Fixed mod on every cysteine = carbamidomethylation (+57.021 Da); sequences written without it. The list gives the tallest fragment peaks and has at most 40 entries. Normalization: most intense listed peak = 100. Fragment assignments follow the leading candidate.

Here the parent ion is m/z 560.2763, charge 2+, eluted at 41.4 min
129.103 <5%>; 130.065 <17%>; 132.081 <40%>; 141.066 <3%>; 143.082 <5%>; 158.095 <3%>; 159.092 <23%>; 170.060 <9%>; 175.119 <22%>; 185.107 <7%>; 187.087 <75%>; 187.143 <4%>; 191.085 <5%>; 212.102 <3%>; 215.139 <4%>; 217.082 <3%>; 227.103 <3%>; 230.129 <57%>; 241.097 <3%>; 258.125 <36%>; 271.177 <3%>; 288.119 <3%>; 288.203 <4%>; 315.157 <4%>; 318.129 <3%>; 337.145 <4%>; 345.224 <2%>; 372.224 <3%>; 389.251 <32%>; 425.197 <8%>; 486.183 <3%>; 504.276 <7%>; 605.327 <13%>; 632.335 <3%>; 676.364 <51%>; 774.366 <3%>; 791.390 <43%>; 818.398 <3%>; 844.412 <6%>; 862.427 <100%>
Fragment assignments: 862.43 = y8; 230.13 = a2; 676.36 = y6; 791.39 = y7; 258.13 = b2; 389.25 = y3; 159.09 = W immonium; 175.12 = y1; 605.33 = y5; 504.28 = y4; 844.41 = y8-H2O; 288.20 = y2; 215.14 = internal TI; 187.14 = internal TI-CO; 271.18 = y2-NH3; 774.37 = y7-NH3; 372.22 = y3-NH3; 288.12 = internal DAT; 217.08 = internal TD; 318.13 = internal TDT
Leading candidate: AWADATDTIR - almost certain, 99%
Molecular formula: C48H74N14O17 | Precursor error: +2.2 ppm | Intensity explained: 67% | Bond coverage: 8 of 9 | From protein: Alkyl hydroperoxide reductase C (ahpC, A0A0B7GXQ1) | Position in protein: 84-93 | Measured neutral mass: 1118.538 Da | Order not fixed by the main ion series: A1-W2

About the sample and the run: The sample: material: cell pellet. The peptides result from digestion with trypsin. Measurements were performed with Q Exactive as the instrument.